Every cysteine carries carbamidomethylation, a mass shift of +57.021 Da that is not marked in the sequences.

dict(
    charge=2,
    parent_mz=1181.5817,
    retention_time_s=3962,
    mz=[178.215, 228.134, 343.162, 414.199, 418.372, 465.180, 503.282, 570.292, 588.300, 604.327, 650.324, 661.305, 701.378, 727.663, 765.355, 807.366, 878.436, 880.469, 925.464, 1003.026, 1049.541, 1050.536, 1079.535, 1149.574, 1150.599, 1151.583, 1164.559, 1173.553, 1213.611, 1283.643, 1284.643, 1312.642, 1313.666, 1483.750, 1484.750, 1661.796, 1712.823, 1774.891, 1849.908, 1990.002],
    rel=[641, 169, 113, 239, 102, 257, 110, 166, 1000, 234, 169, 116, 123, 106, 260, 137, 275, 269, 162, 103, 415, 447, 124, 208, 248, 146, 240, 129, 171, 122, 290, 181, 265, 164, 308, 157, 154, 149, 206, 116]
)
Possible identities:
* NLDAVHDITVAYPHN[Deamidated]IPQSEK	90%
Modified residues: deamidation on N15 | Calculated mass: 2361.1601 Da | Error: -4.8 ppm | Bonds covered: 12 of 20 | Species: Homo sapiens
Labelled peaks: 588.300: y5, 1050.536: y9, 1484.750: y13, 1284.643: y11, 878.436: b8, 765.355: b7, 414.199: b4, 1149.574: b11, 1849.908: y16, 1312.642: b12, 228.134: b2, 650.324: b6, 570.292: y5-H2O, 925.464: y16++, 1661.796: b15, 1712.823: y15, 1774.891: b16, 701.378: y6, 343.162: b3

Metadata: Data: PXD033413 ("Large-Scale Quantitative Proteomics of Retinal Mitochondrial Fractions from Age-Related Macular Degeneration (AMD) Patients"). The sample was obtained from Homo sapiens. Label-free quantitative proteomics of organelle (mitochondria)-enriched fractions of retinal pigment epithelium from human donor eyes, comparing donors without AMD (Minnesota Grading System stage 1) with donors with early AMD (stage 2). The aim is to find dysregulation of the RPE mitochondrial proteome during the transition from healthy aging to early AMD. Protein digestion was performed with trypsin. The instrument in this experiment was Orbitrap Fusion Lumos.